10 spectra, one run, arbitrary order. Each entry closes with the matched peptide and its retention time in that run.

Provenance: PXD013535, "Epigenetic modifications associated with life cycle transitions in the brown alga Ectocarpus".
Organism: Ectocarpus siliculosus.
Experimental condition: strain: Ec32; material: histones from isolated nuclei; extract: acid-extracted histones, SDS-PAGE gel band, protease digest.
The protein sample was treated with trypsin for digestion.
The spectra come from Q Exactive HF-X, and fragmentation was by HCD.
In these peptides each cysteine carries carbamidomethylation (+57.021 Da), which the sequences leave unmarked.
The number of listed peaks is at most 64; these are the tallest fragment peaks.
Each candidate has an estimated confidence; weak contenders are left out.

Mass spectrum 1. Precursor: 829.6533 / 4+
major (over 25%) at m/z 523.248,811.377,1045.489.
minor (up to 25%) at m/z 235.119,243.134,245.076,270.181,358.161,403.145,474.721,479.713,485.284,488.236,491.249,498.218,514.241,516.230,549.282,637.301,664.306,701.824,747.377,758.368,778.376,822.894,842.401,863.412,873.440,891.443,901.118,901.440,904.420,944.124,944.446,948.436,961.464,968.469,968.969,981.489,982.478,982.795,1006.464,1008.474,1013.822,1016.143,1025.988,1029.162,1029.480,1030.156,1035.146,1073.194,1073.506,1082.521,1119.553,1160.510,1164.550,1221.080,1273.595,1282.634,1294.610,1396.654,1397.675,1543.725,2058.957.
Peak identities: y(5) 549.282 | y(6) +D 664.306 | y(7) +F 811.377 | y(8) +H 948.436 | y(8)(2+) 474.721 | y(9) +P 1045.489 | y(9)(2+) 523.248 | y(10) +D 1160.510 | y(11) +L 1273.595 | y(11)(2+) 637.301 | y(12)(2+) +E 701.824 | y(13)(2+) +L 758.368 | y(14)(2+) +E 822.894 | y(15)(2+) +Y 904.420 | y(16)(2+) +K 968.469 | y(17)(2+) +D 1025.988 | y(18)(2+) +L 1082.521 | y(20)(2+) +NY 1221.080 | y(21)(2+) +F 1294.610 | y(21)(3+) 863.412 | y(23)(3+) +EL 944.124 | y(25)(3+) +TD 1016.143 | y(26)(3+) +G 1035.146 | b(3) +VLG 270.181 | y(5)-64 485.284 | y(7)-64 747.377 | y(9)-64 981.489 | y(9)-64(2+) 491.249 | y(9)-18(2+) 514.241 | y(18)-18(2+) 1073.506 | y(26)-17(2+) 1543.725 | internal-PH 235.119 | internal-EL 243.134 | internal-DE 245.076 | internal-DEL 358.161 | internal-GTDE 403.145 | y(16)(2+) M+1 968.969
ID: VLGTDELFNYLDKYELELDPHFDGIM[Oxidation]GR (prob. 99%)
tR = 98.5 min

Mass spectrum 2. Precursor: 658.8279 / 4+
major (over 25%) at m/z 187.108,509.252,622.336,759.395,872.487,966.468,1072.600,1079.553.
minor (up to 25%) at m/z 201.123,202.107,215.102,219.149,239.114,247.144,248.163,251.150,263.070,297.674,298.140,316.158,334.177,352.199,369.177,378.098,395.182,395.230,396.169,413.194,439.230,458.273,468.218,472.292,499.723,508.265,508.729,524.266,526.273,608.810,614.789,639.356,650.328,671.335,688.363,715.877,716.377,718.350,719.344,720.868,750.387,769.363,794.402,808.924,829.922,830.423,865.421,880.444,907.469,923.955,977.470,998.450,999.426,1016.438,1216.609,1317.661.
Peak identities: y(2) +TK 248.163 | y(3) +F 395.230 | y(4) +E 524.266 | y(6) +GH 718.350 | y(7) +F 865.421 | y(8) +T 966.468 | y(9) +L 1079.553 | y(10) +H 1216.609 | y(10)(2+) 608.810 | y(11) +T 1317.661 | y(12)(2+) +I 715.877 | y(13)(2+) +S 759.395 | y(14)(2+) +V 808.924 | y(16)(2+) +DD 923.955 | b(3) +QFH 413.194 | b(4) +L 526.273 | b(5) +I 639.356 | b(8) +M[Oxidation]DD 1016.438 | b(8)(2+) 508.729 | y(11)-18(2+) 650.328 | y(13)-18(2+) 750.387 | b(3)-18 395.182 | b(3)-17 396.169 | b(4)-18 508.265 | b(4)-17 509.252 | b(5)-17 622.336 | b(6)-17 769.363 | b(8)-18 998.450 | b(8)-17 999.426 | b(8)-18(2+) 499.723 | b(17)-18(2+) 977.470 | internal-VS 187.108 | internal-SI 201.123 | internal-DV 215.102 | internal-TH 239.114 | internal-HL 251.150 | internal-M[Oxidation]D 263.070 | internal-ITH 352.199 | internal-M[Oxidation]DD 378.098 | internal-SITH 439.230 | y(12)(2+) M+1 716.377
ID: QFHLIM[Oxidation]DDVSITHLTFGHEFTK (prob. 99%)
tR = 68.6 min

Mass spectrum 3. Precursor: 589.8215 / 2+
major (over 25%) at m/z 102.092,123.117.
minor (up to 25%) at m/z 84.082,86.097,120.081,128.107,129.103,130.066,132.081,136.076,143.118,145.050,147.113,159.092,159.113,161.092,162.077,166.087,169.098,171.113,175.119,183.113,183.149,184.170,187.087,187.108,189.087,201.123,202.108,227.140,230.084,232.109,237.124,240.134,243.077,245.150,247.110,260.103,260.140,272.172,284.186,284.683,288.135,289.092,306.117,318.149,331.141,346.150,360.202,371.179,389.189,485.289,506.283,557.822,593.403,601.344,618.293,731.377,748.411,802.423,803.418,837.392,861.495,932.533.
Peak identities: y(1) +R 175.119 | y(3) +QG 360.202 | y(5) +QI 601.344 | y(6) +F 748.411 | y(7) +L 861.495 | y(8) +A 932.533 | b(2) +VM[Oxidation] 247.110 | b(3) +A 318.149 | b(2)-64 183.113 | b(7)-17 802.423 | precursor-64(2+) 557.822 | Imm-L/I 86.097 | Imm-F 120.081
ID: VM[Oxidation]ALFQIQGR (prob. 99%)
tR = 57.6 min

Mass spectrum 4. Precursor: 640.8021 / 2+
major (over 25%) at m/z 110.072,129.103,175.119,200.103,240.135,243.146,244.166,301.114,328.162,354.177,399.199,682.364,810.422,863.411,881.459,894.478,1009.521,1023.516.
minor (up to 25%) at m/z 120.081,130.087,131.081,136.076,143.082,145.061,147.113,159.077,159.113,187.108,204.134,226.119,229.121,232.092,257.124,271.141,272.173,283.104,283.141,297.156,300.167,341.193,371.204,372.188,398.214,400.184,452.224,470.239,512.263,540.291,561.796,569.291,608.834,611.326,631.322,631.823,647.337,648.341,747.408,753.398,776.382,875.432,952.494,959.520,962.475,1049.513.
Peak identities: y(1) +R 175.119 | y(5) 647.337 | y(6) +E 776.382 | y(7) +S 863.411 | y(8) +V 962.475 | y(9) +S 1049.513 | b(2) +SG 145.061 | b(3) +S 232.092 | b(4)-18 301.114 | b(5)-18 400.184
ID: SGSSVSEEELTR (prob. 99%)
tR = 31.8 min

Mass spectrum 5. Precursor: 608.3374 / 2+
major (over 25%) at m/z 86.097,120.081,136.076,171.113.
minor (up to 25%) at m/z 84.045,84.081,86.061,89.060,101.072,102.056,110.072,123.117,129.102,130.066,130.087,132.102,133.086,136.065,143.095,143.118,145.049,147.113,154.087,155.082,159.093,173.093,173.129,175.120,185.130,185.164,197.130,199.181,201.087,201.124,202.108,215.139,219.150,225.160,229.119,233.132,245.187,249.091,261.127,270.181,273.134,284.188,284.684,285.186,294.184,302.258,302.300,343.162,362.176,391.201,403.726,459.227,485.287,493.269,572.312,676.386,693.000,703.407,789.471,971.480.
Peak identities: y(1) +L 132.102 | y(2) +L 245.187 | y(4) +TM[Oxidation] 493.269 | y(6) +PL 703.407 | b(2) +GL 171.113 | b(3) +V 270.181 | b(9) 971.480 | a(2) 143.118 | internal-VEN 343.162 | internal-LTM[Oxidation] 362.176 | internal-PLTM[Oxidation] 459.227 | internal-PLTM[Oxidation]L 572.312 | Imm-E-18 84.045 | Imm-L/I 86.097 | Imm-E 102.056
ID: GLVENPLTM[Oxidation]LL (prob. 99%)
tR = 103.6 min

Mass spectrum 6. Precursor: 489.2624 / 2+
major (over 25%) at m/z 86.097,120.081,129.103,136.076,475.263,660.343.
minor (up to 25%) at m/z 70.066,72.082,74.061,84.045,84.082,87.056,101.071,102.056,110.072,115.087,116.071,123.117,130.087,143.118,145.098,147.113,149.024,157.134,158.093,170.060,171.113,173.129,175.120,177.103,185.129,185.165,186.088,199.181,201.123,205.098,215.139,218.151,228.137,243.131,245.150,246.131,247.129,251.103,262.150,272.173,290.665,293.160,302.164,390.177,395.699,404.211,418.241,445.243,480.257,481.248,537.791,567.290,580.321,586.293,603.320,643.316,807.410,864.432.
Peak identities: y(1) +R 175.120 | y(2) +S 262.150 | y(4) +GV 418.241 | y(5) +G 475.263 | y(6) +Q 603.320 | y(6)(2+) 302.164 | y(7) +G 660.343 | y(8) +F 807.410 | y(8)(2+) 404.211 | y(9) +G 864.432 | b(2) +LG 171.113 | y(1)-17 158.093 | y(6)-17 586.293 | y(6)-18(2+) 293.160 | y(7)-17 643.316 | y(8)-17(2+) 395.699 | a(2) 143.118 | precursor-18(2+) 480.257 | internal-GF-28 177.103 | internal-GQ 186.088 | internal-GF 205.098 | internal-GFGQ 390.177 | Imm-V 72.082 | Imm-Q-17 84.045 | Imm-L/I 86.097 | Imm-Q 101.071 | Imm-F 120.081
ID: LGFGQGGVSR (prob. 99%)
tR = 39.3 min

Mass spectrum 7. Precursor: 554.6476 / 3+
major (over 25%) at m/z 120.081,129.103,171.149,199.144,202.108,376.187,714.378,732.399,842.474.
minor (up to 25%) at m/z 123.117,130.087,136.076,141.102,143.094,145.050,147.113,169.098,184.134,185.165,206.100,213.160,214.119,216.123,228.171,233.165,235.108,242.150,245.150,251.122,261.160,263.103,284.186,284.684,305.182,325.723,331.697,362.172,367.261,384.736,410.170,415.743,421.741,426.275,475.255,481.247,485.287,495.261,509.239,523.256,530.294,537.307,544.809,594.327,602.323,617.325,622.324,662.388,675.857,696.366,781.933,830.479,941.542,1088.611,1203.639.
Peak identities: y(1) +K 147.113 | y(3) +GT 305.182 | y(5) +PQ 530.294 | y(6) +S 617.325 | y(7) +P 714.378 | y(8) +K 842.474 | y(8)(2+) 421.741 | y(9) +V 941.542 | y(10) +F 1088.611 | y(10)(2+) 544.809 | y(11) +D 1203.639 | y(11)(2+) 602.323 | y(12)(2+) +F 675.857 | y(13)(2+) +L 732.399 | y(14)(2+) +V 781.933 | b(2) +VV 199.144 | y(1)-18 129.103 | y(1)-17 130.087 | y(7)-18 696.366 | a(2) 171.149 | internal-VL-28 185.165 | internal-VL 213.160 | internal-VK 228.171 | internal-LF-28 233.165 | internal-FD-28 235.108 | internal-LF 261.160 | internal-FD 263.103 | internal-DFV 362.172 | internal-LFD 376.187 | internal-FDF 410.170 | internal-VLFD 475.255 | internal-FDFV 509.239 | internal-LFDF 523.256 | Imm-F 120.081
ID: VVLFDFVKPSPQGTK (prob. 99%)
tR = 65.0 min

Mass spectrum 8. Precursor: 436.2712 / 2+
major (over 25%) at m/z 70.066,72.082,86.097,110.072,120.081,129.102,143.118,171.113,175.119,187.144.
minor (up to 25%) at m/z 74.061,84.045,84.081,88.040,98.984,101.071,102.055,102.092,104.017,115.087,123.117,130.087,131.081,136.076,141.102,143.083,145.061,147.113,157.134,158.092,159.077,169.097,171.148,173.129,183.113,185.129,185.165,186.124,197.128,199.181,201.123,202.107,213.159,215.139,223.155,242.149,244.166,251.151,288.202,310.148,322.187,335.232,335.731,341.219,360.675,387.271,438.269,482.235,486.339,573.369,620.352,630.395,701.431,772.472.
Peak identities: y(1) +R 175.119 | y(2) +L 288.202 | y(3) +V 387.271 | y(4) +V 486.339 | y(5) +S 573.369 | y(6) +G 630.395 | y(7) +A 701.431 | y(8) +A 772.472 | b(2) +VA 171.113 | b(3) +A 242.149 | y(1)-17 158.092 | a(2) 143.118 | internal-AA-28 115.087 | internal-AA 143.083 | internal-GS 145.061 | internal-VL-28 185.165 | internal-VL 213.159 | Imm-V 72.082 | Imm-L/I 86.097
ID: VAAGSVVLR (prob. 99%)
tR = 36.5 min

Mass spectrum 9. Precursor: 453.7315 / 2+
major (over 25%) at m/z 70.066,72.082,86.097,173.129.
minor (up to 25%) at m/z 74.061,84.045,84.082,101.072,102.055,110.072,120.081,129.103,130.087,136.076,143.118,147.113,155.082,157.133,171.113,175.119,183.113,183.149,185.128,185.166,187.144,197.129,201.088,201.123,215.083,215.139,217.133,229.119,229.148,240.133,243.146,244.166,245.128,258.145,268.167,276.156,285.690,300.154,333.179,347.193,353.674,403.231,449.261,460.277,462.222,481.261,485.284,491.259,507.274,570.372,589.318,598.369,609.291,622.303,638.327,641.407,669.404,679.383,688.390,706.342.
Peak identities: y(1) +K 147.113 | y(2) +E 276.156 | y(3) +G 333.179 | y(4) +E 462.222 | y(5) +F 609.291 | y(6) +P 706.342 | y(6)(2+) 353.674 | b(2) +SL 201.123 | y(1)-18 129.103 | y(1)-17 130.087 | y(2)-18 258.145 | b(2)-18 183.113 | a(2) 173.129 | internal-PF-28 217.133 | internal-PF 245.128 | Imm-P 70.066 | Imm-E-18 84.045 | Imm-K-17 84.082 | Imm-L/I 86.097 | Imm-E 102.055 | Imm-F 120.081
ID: SLPFEGEK (prob. 99%)
Further peaks fit a co-eluting peptide: VRTQLAVEIAEK, charge 3, m/z 452.93; its peaks: y(3) 347.193 | y(4) 460.277 | b(4) 485.284 | y(5) 589.318 | b(5) 598.369 | b(6) 669.404 | y(6) 688.390
tR = 41.3 min

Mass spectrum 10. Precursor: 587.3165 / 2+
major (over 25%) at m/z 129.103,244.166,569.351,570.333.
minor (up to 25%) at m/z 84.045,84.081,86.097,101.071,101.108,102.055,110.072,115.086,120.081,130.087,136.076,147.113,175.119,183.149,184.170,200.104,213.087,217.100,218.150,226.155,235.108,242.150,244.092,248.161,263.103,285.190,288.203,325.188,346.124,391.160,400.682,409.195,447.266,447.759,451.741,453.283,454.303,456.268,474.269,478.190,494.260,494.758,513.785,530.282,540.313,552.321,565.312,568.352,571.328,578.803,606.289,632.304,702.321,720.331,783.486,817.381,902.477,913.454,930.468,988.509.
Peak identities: y(1) +K 147.113 | y(2) +P 244.166 | y(4) +PI 454.303 | y(5) +N 568.352 | y(8)(2+) +QSK 456.268 | y(9)(2+) +D 513.785 | b(2) +FD 263.103 | b(3) +Q 391.160 | b(4) +S 478.190 | b(5) +K 606.289 | b(6) +N 720.331 | b(7) +P 817.381 | b(7)(2+) 409.195 | b(8) +I 930.468 | y(1)-18 129.103 | y(1)-17 130.087 | y(2)-18 226.155 | y(8)-18(2+) 447.266 | y(8)-17(2+) 447.759 | b(6)-18 702.321 | b(7)-17(2+) 400.682 | b(8)-17 913.454 | a(2) 235.108 | a(8) 902.477 | precursor-17(2+) 578.803 | internal-DQ 244.092 | internal-NPI 325.188 | internal-KNPI 453.283 | Imm-Q-17 84.045 | Imm-K-17 84.081 | Imm-L/I 86.097 | Imm-Q 101.071 | Imm-K 101.108 | Imm-F 120.081
ID: FDQSKNPIPK (prob. 99%)
tR = 28.3 min